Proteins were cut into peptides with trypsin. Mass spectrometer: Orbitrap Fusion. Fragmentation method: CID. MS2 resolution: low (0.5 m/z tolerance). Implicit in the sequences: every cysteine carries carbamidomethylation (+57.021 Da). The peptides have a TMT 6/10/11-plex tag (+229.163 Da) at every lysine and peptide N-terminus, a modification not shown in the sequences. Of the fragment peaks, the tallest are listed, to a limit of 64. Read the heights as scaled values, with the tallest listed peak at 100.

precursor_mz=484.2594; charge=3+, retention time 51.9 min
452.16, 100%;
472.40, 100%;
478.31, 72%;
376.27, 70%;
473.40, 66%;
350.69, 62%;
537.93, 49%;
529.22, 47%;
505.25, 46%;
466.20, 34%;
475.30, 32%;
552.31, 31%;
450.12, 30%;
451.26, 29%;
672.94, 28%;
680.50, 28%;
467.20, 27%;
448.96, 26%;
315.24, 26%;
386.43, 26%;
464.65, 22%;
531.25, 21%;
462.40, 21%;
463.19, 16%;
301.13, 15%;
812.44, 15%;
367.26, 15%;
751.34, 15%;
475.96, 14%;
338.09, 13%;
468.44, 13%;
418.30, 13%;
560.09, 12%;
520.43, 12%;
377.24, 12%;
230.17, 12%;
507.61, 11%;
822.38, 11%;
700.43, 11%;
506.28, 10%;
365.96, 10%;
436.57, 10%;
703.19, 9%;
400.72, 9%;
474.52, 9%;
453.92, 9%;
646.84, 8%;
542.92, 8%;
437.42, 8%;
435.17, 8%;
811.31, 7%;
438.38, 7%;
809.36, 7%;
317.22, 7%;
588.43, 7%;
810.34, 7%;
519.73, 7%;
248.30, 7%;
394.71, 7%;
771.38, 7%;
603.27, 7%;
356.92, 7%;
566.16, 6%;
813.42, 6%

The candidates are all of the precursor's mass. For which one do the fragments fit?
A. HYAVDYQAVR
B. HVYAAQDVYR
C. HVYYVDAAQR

B fits best. Count the b and y ions that match: 8 for A, 17 for B and 6 for C.

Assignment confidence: 99%
Peak annotations: b3^2 at 315.24, y2 at 338.09, b4^2 at 350.69, b1 at 367.26, y6^2 at 376.27, b5^2 at 386.43, b6^2 at 450.12, b2 at 466.20, p-H2O^3 at 478.31, y9^2 at 542.92, y4 at 552.31, y5 at 680.50, b4 at 700.43, y6 at 751.34, b5 at 771.38, y7 at 822.38